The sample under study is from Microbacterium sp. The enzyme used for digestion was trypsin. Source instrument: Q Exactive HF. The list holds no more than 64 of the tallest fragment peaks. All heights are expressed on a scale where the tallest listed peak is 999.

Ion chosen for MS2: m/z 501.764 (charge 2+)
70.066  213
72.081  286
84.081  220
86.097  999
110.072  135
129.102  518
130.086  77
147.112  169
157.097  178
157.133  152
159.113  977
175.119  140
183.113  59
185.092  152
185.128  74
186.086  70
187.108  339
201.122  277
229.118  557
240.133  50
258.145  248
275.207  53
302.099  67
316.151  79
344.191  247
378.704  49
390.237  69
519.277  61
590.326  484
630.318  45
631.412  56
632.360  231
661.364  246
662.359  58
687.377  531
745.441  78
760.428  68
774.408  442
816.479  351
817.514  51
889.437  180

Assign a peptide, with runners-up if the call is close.
IDSPSGTAVR
Reliability: secure, 99%

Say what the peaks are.
- y1, 175.119
- y6, 590.326
- y7, 687.377
- y7++, 344.191
- y8, 774.408
- y9, 889.437
- b2, 229.118
- b3, 316.151
- y8-H2O++, 378.704
- a2, 201.122
- internal-SP-CO, 157.097
- internal-SP, 185.092
- imm(P), 70.066
- imm(V), 72.081
- imm(L/I), 86.097
Looks chimeric with: SVALIEKDK, 2+, precursor 501.80. Ions: y1 147.112, b2 187.108, b3 258.145, y3 390.237, y4 519.277, y5 632.360, y6 745.441, y7 816.479